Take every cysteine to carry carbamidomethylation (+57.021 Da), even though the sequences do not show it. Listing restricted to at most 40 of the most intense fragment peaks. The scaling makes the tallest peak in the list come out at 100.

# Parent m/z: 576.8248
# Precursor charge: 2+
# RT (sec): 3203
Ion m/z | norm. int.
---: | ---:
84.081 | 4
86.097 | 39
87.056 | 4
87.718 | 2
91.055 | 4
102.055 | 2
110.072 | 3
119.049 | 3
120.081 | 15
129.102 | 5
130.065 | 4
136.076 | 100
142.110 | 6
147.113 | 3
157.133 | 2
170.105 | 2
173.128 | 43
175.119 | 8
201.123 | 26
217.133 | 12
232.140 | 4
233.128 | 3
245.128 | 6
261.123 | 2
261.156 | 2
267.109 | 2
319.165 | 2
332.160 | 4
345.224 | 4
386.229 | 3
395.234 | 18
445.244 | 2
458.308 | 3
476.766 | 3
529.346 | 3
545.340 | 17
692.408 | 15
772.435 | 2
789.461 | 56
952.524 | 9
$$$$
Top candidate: SLYPFSLLGR, 0.99
Precursor mass error: +1.0 ppm; Bond coverage: 8 of 9; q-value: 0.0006; Organism: Coprothermobacter proteolyticus; Neutral mass: 1151.635 Da; Residues whose order the peaks leave open: S1-L2
Fragment annotation:
mz,ion
136.076,imm(Y)
789.461,y7
173.128,a2
86.097,imm(L/I)
201.123,b2
395.234,y7^2
545.340,y5
692.408,y6
120.081,imm(F)
217.133,int PF-CO
952.524,y8
175.119,y1
245.128,int PF
345.224,y3
232.140,y2
332.160,int PFS
458.308,y4
233.128,int YP-CO
386.229,y7-H2O^2
476.766,y8^2
261.123,int YP
772.435,y7-NH3
445.244,int PFSL

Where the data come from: The sample: organism: SEM1b microbial consortium (Ruminiclostridium thermocellum, Coprothermobacter proteolyticus, Methanothermobacter thermautotrophicus and others); material: cells from culture; medium: spruce cellulose medium; time: 23 h. Proteins were digested with trypsin. Precursors were fragmented using HCD; instrument: Q Exactive.